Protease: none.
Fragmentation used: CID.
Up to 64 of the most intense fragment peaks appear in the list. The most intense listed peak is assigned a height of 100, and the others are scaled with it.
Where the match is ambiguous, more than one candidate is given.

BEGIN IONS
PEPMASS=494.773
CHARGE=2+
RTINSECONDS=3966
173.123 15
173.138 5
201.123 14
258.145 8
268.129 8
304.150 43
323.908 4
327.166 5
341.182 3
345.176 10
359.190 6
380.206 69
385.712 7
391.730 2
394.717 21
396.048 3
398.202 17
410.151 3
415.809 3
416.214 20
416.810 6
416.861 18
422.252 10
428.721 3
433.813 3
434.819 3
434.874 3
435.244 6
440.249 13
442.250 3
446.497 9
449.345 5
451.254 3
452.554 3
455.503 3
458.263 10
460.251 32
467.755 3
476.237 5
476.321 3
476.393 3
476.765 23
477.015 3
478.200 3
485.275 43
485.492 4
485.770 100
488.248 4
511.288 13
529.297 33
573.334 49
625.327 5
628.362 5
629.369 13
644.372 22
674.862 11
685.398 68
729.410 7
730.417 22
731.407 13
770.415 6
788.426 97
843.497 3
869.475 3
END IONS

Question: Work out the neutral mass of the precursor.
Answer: M = (m/z − 1.00728) × 2 = 987.531 Da.

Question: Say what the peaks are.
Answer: 304.150 -> y3, 460.251 -> y4, 573.334 -> y5, 644.372 -> y6, 731.407 -> y7, 788.426 -> y8, 394.717 -> y8++, 451.254 -> y9++, 201.123 -> b2, 258.145 -> b3, 345.176 -> b4, 416.214 -> b5, 529.297 -> b6, 685.398 -> b7, 391.730 -> b8++, 869.475 -> b9, 435.244 -> b9++, 770.415 -> y8-H2O, 385.712 -> y8-H2O++, 327.166 -> b4-H2O, 398.202 -> b5-H2O, 511.288 -> b6-H2O, 485.770 -> prec-H2O++

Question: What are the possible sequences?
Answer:
#1 SLGSALRPST [99%]